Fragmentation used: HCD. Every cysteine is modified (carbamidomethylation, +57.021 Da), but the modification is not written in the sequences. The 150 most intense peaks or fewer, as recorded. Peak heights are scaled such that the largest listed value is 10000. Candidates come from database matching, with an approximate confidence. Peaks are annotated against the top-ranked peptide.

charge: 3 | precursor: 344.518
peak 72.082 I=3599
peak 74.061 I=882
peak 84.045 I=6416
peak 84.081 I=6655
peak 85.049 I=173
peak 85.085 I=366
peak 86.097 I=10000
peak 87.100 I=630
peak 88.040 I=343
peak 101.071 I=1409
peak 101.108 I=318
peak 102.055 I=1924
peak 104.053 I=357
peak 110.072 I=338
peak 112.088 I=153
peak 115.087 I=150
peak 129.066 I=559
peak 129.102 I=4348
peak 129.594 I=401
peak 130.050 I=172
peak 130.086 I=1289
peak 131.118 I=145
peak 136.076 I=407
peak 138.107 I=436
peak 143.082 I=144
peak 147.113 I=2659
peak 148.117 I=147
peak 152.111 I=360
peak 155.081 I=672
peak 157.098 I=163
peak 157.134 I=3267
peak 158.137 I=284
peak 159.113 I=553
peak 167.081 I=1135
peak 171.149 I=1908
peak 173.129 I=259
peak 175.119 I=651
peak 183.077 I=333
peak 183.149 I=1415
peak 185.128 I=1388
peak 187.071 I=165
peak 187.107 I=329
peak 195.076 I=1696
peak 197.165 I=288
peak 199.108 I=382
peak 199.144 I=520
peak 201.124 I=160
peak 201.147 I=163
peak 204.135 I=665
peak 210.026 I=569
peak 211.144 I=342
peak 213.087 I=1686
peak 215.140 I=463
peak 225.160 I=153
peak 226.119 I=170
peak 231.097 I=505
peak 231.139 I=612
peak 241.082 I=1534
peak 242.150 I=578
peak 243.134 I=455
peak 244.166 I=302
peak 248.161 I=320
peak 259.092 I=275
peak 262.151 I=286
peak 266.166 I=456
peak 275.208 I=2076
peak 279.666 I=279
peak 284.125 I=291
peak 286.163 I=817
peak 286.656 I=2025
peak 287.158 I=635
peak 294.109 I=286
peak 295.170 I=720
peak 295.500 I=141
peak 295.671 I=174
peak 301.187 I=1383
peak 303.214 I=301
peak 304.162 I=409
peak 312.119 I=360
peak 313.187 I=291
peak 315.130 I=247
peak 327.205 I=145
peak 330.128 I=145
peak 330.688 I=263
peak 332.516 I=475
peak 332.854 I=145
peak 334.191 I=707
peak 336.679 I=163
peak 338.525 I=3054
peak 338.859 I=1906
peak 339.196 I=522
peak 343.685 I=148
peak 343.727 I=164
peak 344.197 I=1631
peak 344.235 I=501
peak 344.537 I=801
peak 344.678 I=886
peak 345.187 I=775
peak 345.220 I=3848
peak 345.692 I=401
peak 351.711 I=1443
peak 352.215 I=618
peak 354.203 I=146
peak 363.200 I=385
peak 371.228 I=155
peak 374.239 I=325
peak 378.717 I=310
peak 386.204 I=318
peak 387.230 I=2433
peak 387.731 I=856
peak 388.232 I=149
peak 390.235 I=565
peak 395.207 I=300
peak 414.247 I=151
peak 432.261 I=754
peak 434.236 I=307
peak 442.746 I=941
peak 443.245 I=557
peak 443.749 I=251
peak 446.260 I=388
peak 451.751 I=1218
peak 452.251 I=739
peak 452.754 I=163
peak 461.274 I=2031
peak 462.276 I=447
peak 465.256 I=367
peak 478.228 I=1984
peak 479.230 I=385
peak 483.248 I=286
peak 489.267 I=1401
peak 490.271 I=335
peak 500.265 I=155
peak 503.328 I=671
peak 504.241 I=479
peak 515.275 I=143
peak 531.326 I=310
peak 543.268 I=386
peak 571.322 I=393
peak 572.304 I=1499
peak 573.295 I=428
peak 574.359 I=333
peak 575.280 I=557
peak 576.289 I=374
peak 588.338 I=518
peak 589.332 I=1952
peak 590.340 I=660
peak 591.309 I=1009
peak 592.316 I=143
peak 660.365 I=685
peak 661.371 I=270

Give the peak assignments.
147.113 is y1 +K, 74.061 is y1^2, 275.208 is y2 +K, 138.107 is y2^2, 390.235 is y3 +D, 461.274 is y4 +A, 231.139 is y4^2, 589.332 is y5 +Q, 295.170 is y5^2, 351.711 is y6^2 +L, 387.230 is y7^2 +A, 451.751 is y8^2 +E, 259.092 is b2 +EE, 330.128 is b3 +A, 129.102 is y1-H2O, 130.086 is y1-NH3, 129.594 is y2-NH3^2, 187.107 is y3-NH3^2, 571.322 is y5-H2O, 572.304 is y5-NH3, 286.163 is y5-H2O^2, 286.656 is y5-NH3^2, 378.717 is y7-NH3^2, 442.746 is y8-H2O^2, 241.082 is b2-H2O, 312.119 is b3-H2O, 102.055 is a1, 231.097 is a2, 313.187 is int ALQ, 315.130 is int QAD, 84.045 is imm E-H2O, 84.081 is imm K-NH3, 86.097 is imm L/I, 88.040 is imm D, 101.071 is imm Q, 101.108 is imm K, 85.049 is imm E-H2O isotope, 85.085 is imm K-NH3 isotope, 87.100 is imm L/I isotope, 148.117 is y1 isotope, 287.158 is y5-NH3^2 isotope, 295.671 is y5^2 isotope, 352.215 is y6^2 isotope, 387.731 is y7^2 isotope, 388.232 is y7^2 2nd isotope, 443.245 is y8-H2O^2 isotope, 443.749 is y8-H2O^2 2nd isotope, 452.251 is y8^2 isotope, 452.754 is y8^2 2nd isotope, 462.276 is y4 isotope, 590.340 is y5 isotope

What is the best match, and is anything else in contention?
EEALQADKK [very high, 99%]

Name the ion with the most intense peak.
m/z 86.097 is due to imm L/I, that is, the immonium ion of leucine or isoleucine.

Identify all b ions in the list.
b2 and b3.